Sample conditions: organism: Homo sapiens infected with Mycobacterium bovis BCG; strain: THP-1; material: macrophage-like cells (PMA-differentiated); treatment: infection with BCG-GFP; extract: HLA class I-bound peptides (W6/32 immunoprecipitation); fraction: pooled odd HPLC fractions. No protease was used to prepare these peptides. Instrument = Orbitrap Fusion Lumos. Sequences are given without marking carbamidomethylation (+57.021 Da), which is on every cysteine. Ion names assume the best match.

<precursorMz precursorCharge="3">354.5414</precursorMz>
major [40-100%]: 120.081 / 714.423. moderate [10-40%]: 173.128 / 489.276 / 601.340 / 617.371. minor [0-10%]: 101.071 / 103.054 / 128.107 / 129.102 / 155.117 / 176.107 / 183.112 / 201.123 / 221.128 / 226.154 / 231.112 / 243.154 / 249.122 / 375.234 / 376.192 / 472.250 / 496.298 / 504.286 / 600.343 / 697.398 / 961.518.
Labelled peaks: 375.234: y3; 489.276: y4; 617.371: y5; 714.423: y6; 249.122: b2; 201.123: y2-H2O; 472.250: y4-NH3; 600.343: y5-NH3; 697.398: y6-NH3; 231.112: b2-H2O; 221.128: a2; 226.154: int. PK; 496.298: int. PKNR; 120.081: immonium F
Suggested sequence: FTVPKNRSL
Assignment confidence: 99%
Monoisotopic mass: 1060.6029 Da | Mass error: -0.5 ppm | Share of listed intensity explained: 77% | Backbone bonds with an ion: 5 of 8 | Protein: Transcriptional activator Myb (MYB, P10242) | Protein positions: 589-597